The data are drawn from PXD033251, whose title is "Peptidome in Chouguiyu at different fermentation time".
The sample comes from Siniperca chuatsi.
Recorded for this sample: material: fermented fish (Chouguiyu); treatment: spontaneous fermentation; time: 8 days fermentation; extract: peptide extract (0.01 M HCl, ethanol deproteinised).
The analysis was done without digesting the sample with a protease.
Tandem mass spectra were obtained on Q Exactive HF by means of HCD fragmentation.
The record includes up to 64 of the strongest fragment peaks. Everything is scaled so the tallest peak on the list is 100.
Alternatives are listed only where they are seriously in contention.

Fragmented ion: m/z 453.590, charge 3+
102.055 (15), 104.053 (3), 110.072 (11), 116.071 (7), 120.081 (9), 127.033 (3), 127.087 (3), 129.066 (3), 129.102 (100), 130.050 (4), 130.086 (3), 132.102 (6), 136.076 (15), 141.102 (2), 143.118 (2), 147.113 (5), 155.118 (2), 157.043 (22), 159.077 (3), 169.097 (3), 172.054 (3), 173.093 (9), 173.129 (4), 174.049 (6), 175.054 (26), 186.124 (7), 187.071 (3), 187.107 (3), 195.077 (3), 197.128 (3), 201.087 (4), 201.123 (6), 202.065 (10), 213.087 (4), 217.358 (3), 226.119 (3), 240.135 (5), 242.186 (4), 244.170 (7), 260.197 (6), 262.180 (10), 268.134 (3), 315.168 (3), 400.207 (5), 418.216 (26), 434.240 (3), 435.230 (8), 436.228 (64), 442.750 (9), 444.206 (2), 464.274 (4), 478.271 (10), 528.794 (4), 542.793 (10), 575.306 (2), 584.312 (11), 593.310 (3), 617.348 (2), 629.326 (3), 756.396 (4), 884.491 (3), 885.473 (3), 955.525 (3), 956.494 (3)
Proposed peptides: {"GKADKEIEDLKI": "very high, 99%"}
Mods: none
Formula: C59H103N15O21
Intensity explained: 24%
Cleavages seen: 6 of 11
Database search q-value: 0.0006
Protein match: Troponin I (B9VJM2)
Location: 83-94
Order not fixed by the main ion series: G1-K2, A3-E6, D9-L10
Peak assignments: immonium E at 102.055, b3-18^2+ at 120.081, y1 at 132.102, b2-17 at 169.097, b2 at 186.124, b3-17 at 240.135, y2-18 at 242.186, y2 at 260.197, b6^2+ at 315.168, b8^2+ at 436.228, y5 at 617.348, b6 at 629.326